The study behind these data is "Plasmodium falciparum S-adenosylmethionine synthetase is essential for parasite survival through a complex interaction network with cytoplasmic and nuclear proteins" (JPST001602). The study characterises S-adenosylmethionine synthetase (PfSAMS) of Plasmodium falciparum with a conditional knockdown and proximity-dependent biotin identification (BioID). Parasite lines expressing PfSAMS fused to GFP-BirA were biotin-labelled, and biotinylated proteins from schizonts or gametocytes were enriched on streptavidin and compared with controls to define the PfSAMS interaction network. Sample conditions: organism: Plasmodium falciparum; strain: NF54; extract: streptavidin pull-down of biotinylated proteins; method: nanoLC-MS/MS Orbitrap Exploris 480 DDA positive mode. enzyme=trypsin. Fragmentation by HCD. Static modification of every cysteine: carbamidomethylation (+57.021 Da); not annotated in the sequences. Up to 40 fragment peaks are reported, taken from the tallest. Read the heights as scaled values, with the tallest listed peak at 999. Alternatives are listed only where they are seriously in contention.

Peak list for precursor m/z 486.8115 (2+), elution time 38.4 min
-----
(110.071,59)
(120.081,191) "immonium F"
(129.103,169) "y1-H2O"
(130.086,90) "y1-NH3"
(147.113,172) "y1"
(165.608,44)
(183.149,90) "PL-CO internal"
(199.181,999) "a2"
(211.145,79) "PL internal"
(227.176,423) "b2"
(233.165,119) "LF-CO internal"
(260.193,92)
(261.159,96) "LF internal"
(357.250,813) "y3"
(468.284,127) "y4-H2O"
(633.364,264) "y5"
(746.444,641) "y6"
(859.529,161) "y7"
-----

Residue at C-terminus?
K = lysine.

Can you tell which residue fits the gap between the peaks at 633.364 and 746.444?
Peak-to-peak difference 113.080; matches leucine or isoleucine (L/I), residue mass 113.084.

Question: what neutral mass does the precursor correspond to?
971.608 Da [(m/z − 1.00728) × 2].

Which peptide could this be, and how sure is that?
LLLFEPLK, 0.99

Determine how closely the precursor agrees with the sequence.
The calculated m/z equals 486.8101; accordingly, the error equals +3.0 ppm.

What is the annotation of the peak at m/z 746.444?
m/z 746.444 is labelled y6, which refers to the last 6 residues (LFEPLK), charge 1+.

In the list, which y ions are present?
y1, y3, y5, y6 and y7.